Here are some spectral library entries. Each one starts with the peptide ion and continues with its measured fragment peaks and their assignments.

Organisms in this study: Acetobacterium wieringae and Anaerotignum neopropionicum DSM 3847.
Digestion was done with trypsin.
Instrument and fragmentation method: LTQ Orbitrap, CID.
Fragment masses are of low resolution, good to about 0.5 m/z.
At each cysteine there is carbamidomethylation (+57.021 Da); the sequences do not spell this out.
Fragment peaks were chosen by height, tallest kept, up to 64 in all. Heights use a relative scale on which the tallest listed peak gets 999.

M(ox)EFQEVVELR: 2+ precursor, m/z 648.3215
mz 195.20, relInt 43
mz 258.90, relInt 186
mz 277.18, relInt 237, assignment b2
mz 288.25, relInt 502, assignment y2
mz 342.14, relInt 46
mz 360.30, relInt 96
mz 399.33, relInt 53, assignment y3-H2O
mz 401.22, relInt 40
mz 406.24, relInt 39, assignment b3-H2O
mz 417.31, relInt 999, assignment y3
mz 424.26, relInt 503, assignment b3
mz 436.44, relInt 168
mz 441.34, relInt 44
mz 498.26, relInt 99, assignment y4-H2O
mz 499.28, relInt 55
mz 510.44, relInt 77, assignment y8++
mz 516.42, relInt 961, assignment y4
mz 517.44, relInt 40, assignment y4 isotope
mz 534.20, relInt 55, assignment b4-H2O
mz 552.09, relInt 181, assignment b4
mz 571.94, relInt 70
mz 579.93, relInt 74
mz 585.10, relInt 38
mz 586.02, relInt 49
mz 597.59, relInt 43
mz 598.89, relInt 90
mz 603.13, relInt 61
mz 607.87, relInt 51
mz 615.45, relInt 612, assignment y5
mz 616.40, relInt 521
mz 617.48, relInt 38
mz 621.85, relInt 56
mz 622.92, relInt 40
mz 630.49, relInt 421
mz 631.44, relInt 105
mz 634.48, relInt 68
mz 639.31, relInt 553, assignment precursor-H2O++
mz 640.11, relInt 158
mz 681.27, relInt 214, assignment b5
mz 697.28, relInt 38
mz 714.99, relInt 39
mz 716.43, relInt 39
mz 744.49, relInt 679, assignment y6
mz 752.52, relInt 45
mz 762.24, relInt 100, assignment b6-H2O
mz 763.27, relInt 85
mz 780.23, relInt 382, assignment b6
mz 801.38, relInt 210
mz 855.67, relInt 57
mz 861.32, relInt 67, assignment b7-H2O
mz 862.09, relInt 96
mz 872.57, relInt 907, assignment y7
mz 879.38, relInt 462, assignment b7
mz 944.48, relInt 42
mz 948.70, relInt 53
mz 984.63, relInt 46
mz 1001.76, relInt 41
mz 1008.19, relInt 220
mz 1019.54, relInt 930, assignment y8
mz 1049.30, relInt 133
mz 1104.34, relInt 43
mz 1120.78, relInt 62
mz 1121.39, relInt 176, assignment b9
mz 1148.56, relInt 52, assignment y9
Posterior probability: 99%